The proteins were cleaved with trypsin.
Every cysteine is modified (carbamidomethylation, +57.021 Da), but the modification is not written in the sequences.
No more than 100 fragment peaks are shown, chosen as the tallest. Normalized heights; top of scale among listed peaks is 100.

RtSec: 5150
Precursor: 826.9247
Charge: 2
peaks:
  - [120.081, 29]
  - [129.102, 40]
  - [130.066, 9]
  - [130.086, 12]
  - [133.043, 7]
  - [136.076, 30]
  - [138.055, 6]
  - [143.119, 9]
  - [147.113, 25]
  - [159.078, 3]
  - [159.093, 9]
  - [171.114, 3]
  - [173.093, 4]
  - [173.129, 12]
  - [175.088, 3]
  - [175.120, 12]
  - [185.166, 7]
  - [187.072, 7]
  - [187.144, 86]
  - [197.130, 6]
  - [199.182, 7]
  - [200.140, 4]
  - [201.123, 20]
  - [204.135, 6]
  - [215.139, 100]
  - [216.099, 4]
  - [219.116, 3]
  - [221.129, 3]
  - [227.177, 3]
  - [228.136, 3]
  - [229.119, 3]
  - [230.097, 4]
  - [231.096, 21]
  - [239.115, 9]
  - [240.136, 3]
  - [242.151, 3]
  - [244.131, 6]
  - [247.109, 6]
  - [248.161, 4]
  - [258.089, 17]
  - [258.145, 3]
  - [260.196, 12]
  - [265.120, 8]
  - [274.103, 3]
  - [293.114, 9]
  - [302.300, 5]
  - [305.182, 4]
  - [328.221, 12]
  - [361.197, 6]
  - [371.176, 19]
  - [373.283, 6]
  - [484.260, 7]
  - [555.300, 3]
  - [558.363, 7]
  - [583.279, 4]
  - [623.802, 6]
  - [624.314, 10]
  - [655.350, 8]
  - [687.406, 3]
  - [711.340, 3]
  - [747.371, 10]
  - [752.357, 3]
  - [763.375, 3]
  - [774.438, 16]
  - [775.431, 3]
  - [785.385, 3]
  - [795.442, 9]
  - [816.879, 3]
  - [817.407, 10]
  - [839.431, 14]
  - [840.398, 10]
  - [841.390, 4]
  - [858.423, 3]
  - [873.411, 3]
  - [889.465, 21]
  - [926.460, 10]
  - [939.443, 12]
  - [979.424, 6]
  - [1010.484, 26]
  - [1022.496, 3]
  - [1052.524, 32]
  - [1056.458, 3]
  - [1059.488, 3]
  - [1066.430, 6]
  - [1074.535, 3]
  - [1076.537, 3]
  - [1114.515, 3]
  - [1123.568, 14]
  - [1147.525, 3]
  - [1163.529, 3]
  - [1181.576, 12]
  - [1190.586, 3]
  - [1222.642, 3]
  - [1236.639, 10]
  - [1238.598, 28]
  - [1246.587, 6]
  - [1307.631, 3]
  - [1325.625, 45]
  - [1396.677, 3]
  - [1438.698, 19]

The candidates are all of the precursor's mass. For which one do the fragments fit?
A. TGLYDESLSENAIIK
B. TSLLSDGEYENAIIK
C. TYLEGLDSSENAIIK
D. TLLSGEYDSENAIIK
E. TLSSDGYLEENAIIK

Select D (TLLSGEYDSENAIIK). Matching b and y ions: 7 for A, 6 for B, 7 for C, 14 for D and 7 for E.

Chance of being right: 99%
Fragment ions: 147.113 y1 +K | 260.196 y2 +I | 373.283 y3 +I | 558.363 y5 +NA | 687.406 y6 +E | 774.438 y7 +S | 889.465 y8 +D | 1052.524 y9 +Y | 1181.576 y10 +E | 1238.598 y11 +G | 1325.625 y12 +S | 1438.698 y13 +L | 215.139 b2 +TL | 328.221 b3 +L | 129.102 y1-H2O | 130.086 y1-NH3 | 1307.631 y12-H2O | 711.340 y13-NH3(2+) | 197.130 b2-H2O | 187.144 a2 | 173.129 int. LS-CO | 187.072 int. GE | 199.182 int. LL-CO | 201.123 int. LS | 227.177 int. LL | 240.136 int. LSG-H2O | 258.145 int. LSG | 265.120 int. EY-CO | 274.103 int. SGE | 293.114 int. EY | 136.076 imm Y
Likely also present: GTPCLIAVEQDYTGK, charge 2, m/z 826.40; its peaks: 159.078 b2 | 204.135 y2 | 305.182 y3 | 939.443 y8 | 1010.484 y9 | 1123.568 y10 | 1396.677 y12